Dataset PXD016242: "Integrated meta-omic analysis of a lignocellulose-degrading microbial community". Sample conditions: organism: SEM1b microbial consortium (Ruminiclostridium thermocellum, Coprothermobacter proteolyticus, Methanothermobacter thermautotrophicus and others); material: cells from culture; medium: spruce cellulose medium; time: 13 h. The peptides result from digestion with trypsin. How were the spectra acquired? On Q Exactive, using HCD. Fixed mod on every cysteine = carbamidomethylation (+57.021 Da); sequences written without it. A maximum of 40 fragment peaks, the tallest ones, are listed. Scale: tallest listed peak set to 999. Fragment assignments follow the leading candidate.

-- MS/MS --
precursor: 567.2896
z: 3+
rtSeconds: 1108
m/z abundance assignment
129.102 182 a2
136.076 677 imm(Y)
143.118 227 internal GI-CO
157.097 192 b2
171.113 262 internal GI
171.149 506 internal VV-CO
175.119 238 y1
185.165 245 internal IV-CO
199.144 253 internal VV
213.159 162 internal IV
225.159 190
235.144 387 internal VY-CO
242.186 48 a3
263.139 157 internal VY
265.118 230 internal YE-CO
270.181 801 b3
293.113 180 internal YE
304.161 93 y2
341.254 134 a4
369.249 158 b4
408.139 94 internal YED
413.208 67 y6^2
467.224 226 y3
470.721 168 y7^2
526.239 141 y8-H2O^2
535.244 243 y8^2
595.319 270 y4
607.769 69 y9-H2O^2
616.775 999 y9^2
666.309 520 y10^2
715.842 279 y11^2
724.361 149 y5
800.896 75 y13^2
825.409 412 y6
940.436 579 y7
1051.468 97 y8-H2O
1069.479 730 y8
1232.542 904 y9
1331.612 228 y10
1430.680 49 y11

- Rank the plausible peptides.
  * VGIVVYEDTEKYER (almost certain)

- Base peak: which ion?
  Identity of m/z 616.775: y9^2 - the last 9 residues (YEDTEKYER), charge 2+.

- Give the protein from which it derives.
  Bifunctional glucose-6-phosphate/mannose-6-phosphate isomerase C-terminal domain-containing protein (COPRO5265_1302, B5YA06, Coprothermobacter proteolyticus), residues 238 to 251.

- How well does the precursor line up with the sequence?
  The expected m/z is 567.2894, making the error +0.3 ppm.

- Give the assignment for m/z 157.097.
  m/z 157.097 = b2; the first 2 residues (VG), charge 1+.